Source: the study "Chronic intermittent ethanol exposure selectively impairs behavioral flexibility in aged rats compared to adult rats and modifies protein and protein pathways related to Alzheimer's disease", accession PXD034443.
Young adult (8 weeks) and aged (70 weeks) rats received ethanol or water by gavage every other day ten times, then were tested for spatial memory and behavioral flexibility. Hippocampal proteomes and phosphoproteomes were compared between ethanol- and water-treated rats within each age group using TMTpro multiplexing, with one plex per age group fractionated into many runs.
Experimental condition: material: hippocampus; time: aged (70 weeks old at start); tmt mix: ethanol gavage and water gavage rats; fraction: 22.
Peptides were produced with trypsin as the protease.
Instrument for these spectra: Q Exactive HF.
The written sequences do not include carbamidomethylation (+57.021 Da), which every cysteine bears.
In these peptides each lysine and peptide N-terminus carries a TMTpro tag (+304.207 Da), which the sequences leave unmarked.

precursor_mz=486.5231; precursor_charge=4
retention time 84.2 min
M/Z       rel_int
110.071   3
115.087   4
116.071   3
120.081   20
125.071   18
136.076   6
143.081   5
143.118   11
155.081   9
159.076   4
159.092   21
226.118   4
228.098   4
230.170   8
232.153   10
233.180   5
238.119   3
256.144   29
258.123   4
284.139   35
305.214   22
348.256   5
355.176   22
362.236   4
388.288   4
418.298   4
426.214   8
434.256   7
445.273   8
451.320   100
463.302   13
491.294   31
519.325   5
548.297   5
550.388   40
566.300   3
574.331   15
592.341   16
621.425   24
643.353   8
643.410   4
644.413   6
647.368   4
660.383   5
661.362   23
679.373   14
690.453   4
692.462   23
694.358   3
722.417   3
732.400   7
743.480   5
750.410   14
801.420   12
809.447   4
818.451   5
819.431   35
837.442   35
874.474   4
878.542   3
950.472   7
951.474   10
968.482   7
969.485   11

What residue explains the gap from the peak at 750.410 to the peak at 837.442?
Measured gap 87.032 versus residue mass 87.032: a match to serine (S).

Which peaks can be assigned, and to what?
y(1) +K (451.320), y(2) +V (550.388), y(3) +A (621.425), y(4) +A (692.462), y(5) +W (878.542), b(1) +W (491.294), b(2) +T (592.341), b(3) +S (679.373), b(4) +A (750.410), b(5) +S (837.442), b(6) +M (968.482), b(2)-H2O (574.331), b(3)-H2O (661.362), b(4)-H2O (732.400), b(5)-H2O (819.431), b(6)-H2O (950.472), a(1) (463.302), a(4) (722.417), a(5) (809.447), internal AA-CO (115.087), internal AA (143.081), internal SA (159.076), internal PW-CO (256.144), internal WA (258.123), internal PW (284.139), internal PWA (355.176), internal PWAA (426.214), W immonium (159.092), intact tag (305.214)

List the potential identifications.
WTSASMPWAAVK - very strong, 99%

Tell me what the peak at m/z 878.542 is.
That's y(5) at m/z 878.542, in other words the last 5 residues (WAAVK), charge 1+.